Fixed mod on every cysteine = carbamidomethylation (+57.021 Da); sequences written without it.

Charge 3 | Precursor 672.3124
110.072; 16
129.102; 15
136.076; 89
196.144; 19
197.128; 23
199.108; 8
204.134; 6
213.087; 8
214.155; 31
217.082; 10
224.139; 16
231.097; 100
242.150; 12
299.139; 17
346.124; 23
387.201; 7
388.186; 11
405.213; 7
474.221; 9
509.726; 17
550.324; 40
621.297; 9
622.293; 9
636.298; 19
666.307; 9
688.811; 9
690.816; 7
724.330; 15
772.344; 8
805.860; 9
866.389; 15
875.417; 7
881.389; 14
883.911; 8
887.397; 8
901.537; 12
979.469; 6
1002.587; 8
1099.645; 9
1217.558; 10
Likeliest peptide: QLYYAMEHLGTSFKDPD - 0.99
Formula: C91H131N21O29S | Theoretical neutral mass: 2013.9142 Da | Share of listed intensity explained: 65%
Fragment assignments:
ion	m/z
H immonium	110.072
Y immonium	136.076
y2-H2O	213.087
a2	214.155
b2-H2O	224.139
y2	231.097
b2	242.150
y3	346.124
b3-H2O	387.201
b3-NH3	388.186
b3	405.213
y4	474.221
b8-H2O++	509.726
precursor-H2O+++	666.307
y12++	688.811
y13++	724.330
y14++	805.860
y8	866.389
b7-H2O	881.389
b15-H2O++	883.911
y15++	887.397
y9	979.469

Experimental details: Species: Homo sapiens. Frag. method: HCD.